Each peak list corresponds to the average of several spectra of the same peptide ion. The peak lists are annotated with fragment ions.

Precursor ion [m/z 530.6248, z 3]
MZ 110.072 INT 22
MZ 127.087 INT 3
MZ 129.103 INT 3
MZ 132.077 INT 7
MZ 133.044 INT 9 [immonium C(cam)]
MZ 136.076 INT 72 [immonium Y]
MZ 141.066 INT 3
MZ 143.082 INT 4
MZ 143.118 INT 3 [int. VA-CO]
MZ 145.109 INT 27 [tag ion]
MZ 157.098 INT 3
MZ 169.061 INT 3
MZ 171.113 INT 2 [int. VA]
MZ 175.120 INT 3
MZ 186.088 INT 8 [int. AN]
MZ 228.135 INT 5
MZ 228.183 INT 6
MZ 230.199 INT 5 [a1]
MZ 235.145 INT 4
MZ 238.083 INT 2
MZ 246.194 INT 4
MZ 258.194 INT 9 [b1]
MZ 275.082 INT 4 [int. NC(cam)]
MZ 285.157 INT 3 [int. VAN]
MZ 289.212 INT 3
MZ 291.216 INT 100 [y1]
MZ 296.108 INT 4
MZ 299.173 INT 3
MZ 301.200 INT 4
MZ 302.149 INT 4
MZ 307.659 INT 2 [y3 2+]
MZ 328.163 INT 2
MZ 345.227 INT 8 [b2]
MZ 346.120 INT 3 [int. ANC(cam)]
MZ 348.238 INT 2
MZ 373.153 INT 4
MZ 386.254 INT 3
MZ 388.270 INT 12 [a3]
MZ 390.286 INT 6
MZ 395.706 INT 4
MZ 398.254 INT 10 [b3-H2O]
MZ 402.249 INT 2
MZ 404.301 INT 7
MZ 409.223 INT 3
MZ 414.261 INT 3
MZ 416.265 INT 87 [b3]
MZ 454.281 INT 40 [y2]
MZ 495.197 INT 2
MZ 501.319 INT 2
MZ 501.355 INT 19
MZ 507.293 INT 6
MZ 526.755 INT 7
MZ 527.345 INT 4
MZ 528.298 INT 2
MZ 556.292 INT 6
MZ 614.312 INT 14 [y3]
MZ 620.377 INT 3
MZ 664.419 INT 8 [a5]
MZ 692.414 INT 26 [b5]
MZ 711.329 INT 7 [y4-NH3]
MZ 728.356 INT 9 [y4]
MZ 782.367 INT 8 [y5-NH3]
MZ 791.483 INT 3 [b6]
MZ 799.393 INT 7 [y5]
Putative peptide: (itraq4)-ISALYVANC(cam)YK(itraq4)
Match confidence: 99%
Modified residues: an iTRAQ 4-plex tag on the N-terminus, carbamidomethylation on C9 and an iTRAQ 4-plex tag on K11
From protein: Serine-repeat antigen protein 5 (SERA5, Q9TY95)

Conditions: Derived from Plasmodium falciparum. The fragmentation method was HCD.